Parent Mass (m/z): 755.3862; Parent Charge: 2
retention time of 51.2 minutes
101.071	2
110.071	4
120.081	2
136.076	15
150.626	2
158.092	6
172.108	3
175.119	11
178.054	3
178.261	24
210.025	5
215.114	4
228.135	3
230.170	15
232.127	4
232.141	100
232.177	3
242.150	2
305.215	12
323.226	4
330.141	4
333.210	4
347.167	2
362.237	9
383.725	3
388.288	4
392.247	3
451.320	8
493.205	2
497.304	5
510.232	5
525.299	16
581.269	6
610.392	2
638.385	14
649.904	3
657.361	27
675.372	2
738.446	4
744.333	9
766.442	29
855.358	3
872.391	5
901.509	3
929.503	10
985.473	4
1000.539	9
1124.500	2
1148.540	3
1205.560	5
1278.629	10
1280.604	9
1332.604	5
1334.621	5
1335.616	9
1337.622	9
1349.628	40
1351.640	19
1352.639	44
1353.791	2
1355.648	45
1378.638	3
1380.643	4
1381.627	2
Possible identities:
- (+304.21)-GYLQYAYDGR: firm, 99%
Modifications: a TMTpro tag on the N-terminus | Elemental formula: C63[13C]7H101N15[15N]2O20 | Intensity explained: 48% | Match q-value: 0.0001 | Measured neutral mass: 1508.758 Da
Assignments: immonium Q (101.071); immonium Y (136.076); y1-NH3+ (158.092); y1+ (175.119); y2-NH3+ (215.114); y2+ (232.141); int(LQ) (242.150); whole tag (305.215); y3-NH3+ (330.141); y3+ (347.167); b1+ (362.237); y4-NH3+ (493.205); a2+ (497.304); y4+ (510.232); b2+ (525.299); y5+ (581.269); a3+ (610.392); b3+ (638.385); a4+ (738.446); y6+ (744.333); b4+ (766.442); y7-NH3+ (855.358); y7+ (872.391); a5+ (901.509); b5+ (929.503); y8+ (985.473); b6+ (1000.539); y9+ (1148.540); b8+ (1278.629)

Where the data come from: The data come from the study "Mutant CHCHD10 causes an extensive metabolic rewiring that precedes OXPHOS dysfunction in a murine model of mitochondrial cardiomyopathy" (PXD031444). Sample source (organism): Mus musculus. Sample conditions: material: heart. Proteolysis: trypsin. Acquisition details: instrument Orbitrap Fusion Lumos, fragmentation HCD.